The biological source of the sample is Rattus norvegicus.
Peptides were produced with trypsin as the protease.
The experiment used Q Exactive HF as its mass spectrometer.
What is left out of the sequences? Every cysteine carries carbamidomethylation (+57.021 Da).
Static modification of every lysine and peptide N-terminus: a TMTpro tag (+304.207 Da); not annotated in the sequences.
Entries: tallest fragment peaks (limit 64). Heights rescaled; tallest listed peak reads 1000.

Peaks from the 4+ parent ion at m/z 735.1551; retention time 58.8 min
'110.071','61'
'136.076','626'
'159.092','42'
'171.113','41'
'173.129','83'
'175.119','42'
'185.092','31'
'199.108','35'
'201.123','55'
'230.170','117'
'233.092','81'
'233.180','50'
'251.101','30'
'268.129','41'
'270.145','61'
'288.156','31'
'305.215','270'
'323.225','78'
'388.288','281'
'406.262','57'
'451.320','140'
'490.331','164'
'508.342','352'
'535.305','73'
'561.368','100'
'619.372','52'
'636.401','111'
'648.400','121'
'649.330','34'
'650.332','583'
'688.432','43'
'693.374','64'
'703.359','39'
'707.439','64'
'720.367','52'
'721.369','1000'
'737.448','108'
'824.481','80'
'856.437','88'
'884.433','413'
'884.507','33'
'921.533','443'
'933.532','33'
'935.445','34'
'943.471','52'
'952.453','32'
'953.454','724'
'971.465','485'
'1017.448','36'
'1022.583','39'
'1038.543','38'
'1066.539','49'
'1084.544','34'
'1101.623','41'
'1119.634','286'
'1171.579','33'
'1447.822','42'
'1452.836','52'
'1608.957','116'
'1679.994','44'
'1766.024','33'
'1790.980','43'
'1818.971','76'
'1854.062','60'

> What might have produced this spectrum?
- TEDAYSISSAGKPTPSTQGK | 0.99

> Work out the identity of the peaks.
b4 = 721.37; b6-H2O = 953.45; Imm-Y = 136.08; b3 = 650.33; b6 = 971.47; y6 = 921.53; b5 = 884.43; y2 = 508.34; y8 = 1119.63; intact tag = 305.22; y2-H2O = 490.33; y1 = 451.32; internal-SAGK = 648.40; y10 = 1608.96; y3 = 636.40; y4 = 737.45; internal-AGK = 561.37; a5 = 856.44; internal-SI-CO = 173.13; internal-YS-H2O = 233.09; y5 = 824.48; b12 = 1818.97; b2 = 535.31; a4 = 693.37; internal-SIS-H2O = 270.15; y13 = 1854.06; b1 = 406.26; internal-SI = 201.12; y3-NH3 = 619.37; a6 = 943.47; b7-H2O = 1066.54; y11 = 1679.99; a12 = 1790.98; internal-GKPT = 688.43; y8-H2O = 1101.62; internal-PT-CO = 171.11; b4-H2O = 703.36; y7 = 1022.58; internal-PT = 199.11; b7 = 1084.54; b8 = 1171.58; internal-PS = 185.09; internal-SIS = 288.16; internal-YS = 251.10

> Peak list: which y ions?
y1, y2, y3, y4, y5, y6, y7, y8, y10, y11 and y13.

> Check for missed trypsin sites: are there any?
No missed cleavages.

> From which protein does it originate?
Coiled coil domain containing 88A (Ccdc88a, A0ABK0LW68), residues 1763 to 1782.

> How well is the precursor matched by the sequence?
Theoretical m/z 735.1551; mass error 0.0 ppm.